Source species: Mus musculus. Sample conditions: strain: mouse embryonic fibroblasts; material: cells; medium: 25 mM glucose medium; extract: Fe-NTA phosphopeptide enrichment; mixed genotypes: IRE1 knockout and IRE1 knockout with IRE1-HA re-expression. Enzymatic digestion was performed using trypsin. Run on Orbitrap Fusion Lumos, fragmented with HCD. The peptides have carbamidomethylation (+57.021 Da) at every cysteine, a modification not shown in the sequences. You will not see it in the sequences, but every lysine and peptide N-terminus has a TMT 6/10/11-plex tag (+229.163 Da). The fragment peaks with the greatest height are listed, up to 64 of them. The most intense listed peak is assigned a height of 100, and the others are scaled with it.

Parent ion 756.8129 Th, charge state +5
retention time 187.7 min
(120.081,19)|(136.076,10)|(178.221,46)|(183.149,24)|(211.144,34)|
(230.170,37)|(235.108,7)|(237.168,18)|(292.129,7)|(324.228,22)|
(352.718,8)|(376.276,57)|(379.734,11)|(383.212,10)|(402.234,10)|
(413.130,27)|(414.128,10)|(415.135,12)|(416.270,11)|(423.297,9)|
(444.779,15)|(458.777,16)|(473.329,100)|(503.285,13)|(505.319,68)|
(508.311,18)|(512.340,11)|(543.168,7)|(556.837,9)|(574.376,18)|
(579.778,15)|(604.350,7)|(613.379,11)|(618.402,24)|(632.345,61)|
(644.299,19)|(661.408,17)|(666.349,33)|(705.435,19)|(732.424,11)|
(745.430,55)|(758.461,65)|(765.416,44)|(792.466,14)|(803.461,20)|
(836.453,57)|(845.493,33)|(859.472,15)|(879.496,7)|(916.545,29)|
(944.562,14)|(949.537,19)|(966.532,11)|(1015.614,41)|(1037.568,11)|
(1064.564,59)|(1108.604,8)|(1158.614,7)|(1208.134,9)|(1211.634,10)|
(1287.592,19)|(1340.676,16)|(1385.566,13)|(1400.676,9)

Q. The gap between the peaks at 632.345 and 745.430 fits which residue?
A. The match is leucine or isoleucine (L/I): gap 113.085, residue mass 113.084.

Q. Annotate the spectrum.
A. y(2) (473.33); y(5) (758.46); b(4) (632.35); y(1) (376.28); b(5) (745.43); whole tag (230.17); y(6) (845.49); int(PII) (324.23); int(PGKGYA) (803.46); b(10)-H3PO4 (1287.59); y(3) (574.38); y(2)++ (237.17); y(4) (661.41); b(6) (859.47); y(7) (944.56); b(10) (1385.57); b(2) (416.27); int(PGK) (512.34); int(PGKGY) (732.42); y(5)++ (379.73); imm. Y (136.08); b(19)-H3PO4++ (1208.13); int(LVPI) (423.30); b(11)-H3PO4 (1400.68); a(4) (604.35); int(GYA) (292.13); b(18)-H3PO4++ (1158.61)

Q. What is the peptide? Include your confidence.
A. SVSEINS(+79.97)DDELPGKGYALVPIIVSPSTPK (99%)
Looks chimeric with: LCYVALDFEQEM(+15.99)ATAASSSSLEK/4 at m/z 756.88, with b(2) (503.29); y(2) (505.32); y(3) (618.40); b(3) (666.35); y(4) (705.44); b(4) (765.42); y(5) (792.47); b(5) (836.45); y(6) (879.50); b(6) (949.54); y(7) (966.53); y(8) (1037.57); b(7) (1064.56); y(9) (1108.60); b(8) (1211.63); b(9) (1340.68)